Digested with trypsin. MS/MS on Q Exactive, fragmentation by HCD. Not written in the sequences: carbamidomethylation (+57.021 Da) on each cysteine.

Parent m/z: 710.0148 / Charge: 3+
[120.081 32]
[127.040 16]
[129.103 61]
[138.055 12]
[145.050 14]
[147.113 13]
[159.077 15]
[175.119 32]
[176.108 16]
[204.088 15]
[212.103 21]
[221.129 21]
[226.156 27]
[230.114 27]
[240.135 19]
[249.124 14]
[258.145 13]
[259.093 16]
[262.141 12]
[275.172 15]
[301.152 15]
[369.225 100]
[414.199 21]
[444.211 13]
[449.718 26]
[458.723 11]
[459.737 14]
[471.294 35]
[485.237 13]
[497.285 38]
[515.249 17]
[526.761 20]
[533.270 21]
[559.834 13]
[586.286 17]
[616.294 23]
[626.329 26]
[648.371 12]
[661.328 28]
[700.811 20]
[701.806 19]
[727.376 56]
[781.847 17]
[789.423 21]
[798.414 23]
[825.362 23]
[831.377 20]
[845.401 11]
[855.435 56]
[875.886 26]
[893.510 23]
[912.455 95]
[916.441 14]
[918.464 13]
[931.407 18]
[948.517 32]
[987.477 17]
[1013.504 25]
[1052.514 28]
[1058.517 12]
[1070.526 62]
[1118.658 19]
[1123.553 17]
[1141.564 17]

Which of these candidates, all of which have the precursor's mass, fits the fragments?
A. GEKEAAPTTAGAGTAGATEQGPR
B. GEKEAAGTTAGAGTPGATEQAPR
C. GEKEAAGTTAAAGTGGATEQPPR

Pick C, GEKEAAGTTAAAGTGGATEQPPR.

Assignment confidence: 0.99
Annotated peaks:
ion	m/z
y1	175.119
y3	369.225
y4	497.285
y5	626.329
y6	727.376
y7	798.414
y8	855.435
y9	912.455
y10	1013.504
y11	1070.526
y12	1141.564
b4	444.211
b5	515.249
b6	586.286
b9	845.401
b10	916.441
b10++	458.723
b11	987.477
b12	1058.517
y11-H2O	1052.514
y11-H2O++	526.761
y12-H2O	1123.553
b5-H2O++	249.124
b9-H2O++	414.199
b10-H2O++	449.718
b11-H2O++	485.237
a2	159.077
int. AGT-H2O	212.103
int. AGT	230.114
int. EK-H2O	240.135
int. EK	258.145
int. AAGT	301.152